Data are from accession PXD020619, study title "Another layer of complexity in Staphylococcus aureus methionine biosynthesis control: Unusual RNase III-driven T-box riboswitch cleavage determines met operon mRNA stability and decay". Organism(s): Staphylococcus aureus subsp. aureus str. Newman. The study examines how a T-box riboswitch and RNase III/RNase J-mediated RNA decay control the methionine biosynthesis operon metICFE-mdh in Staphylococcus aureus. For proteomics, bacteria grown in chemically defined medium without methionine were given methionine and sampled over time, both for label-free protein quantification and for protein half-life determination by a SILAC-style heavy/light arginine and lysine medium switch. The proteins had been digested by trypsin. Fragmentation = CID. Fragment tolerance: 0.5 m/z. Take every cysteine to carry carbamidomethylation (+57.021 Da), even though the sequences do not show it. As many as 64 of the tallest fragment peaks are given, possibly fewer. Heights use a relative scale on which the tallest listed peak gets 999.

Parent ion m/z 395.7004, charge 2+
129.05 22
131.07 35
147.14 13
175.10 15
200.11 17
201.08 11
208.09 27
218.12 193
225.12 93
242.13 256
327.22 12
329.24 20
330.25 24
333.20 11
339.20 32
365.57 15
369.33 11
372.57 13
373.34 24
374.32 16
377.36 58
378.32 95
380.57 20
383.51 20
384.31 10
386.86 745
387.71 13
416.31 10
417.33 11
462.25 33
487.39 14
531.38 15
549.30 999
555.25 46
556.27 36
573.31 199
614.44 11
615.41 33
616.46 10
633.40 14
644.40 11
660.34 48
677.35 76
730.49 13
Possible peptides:
* LQSEDAK: 99%
Bond coverage: 4 of 6
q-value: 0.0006
Precursor neutral mass: 789.386 Da
Order not fixed by the main ion series: E4-D5, A6-K7
Ion assignments:
y1-H2O+	129.05
y2+	218.12
b2-NH3+	225.12
b2+	242.13
y6-H2O++	330.25
y6++	339.20
prec-H2O++	386.86
y4+	462.25
y5+	549.30
b5-H2O+	555.25
b5+	573.31
y6-NH3+	660.34
y6+	677.35